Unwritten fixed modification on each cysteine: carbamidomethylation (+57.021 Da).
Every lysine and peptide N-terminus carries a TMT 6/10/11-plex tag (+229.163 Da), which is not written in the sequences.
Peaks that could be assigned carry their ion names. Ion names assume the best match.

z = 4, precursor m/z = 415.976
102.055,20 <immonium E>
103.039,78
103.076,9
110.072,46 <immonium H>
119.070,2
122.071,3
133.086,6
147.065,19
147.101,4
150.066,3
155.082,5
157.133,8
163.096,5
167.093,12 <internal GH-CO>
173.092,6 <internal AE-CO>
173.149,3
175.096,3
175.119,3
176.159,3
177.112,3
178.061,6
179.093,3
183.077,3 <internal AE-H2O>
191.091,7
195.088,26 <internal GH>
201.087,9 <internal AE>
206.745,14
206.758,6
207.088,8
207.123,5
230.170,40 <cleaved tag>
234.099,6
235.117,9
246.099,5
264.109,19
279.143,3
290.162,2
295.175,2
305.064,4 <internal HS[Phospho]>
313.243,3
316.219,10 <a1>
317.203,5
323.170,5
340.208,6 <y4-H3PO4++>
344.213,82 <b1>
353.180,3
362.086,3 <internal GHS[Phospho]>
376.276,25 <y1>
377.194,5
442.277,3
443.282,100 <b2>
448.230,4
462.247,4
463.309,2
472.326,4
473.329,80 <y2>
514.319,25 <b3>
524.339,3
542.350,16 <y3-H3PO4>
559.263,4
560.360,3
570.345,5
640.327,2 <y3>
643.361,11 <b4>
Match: NVAEALGHS[Phospho]PK
Certainty: 99%
Formula: C64[13C]8H120N17[15N]2O23P
Share of listed intensity explained: 63%
Bond coverage: 7 of 10
Source protein: Interferon regulatory factor 2-binding protein 1 (IRF2BP1, Q8IU81)
Residues: 428-438
Neutral mass: 1659.875 Da
Order not fixed by the main ion series: A5-H8

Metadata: organism=Homo sapiens. Conditions of this sample: strain: MCF-7; material: cells; mixed conditions: estrogen; estrogen plus rapamycin. The measurements were made on Q Exactive.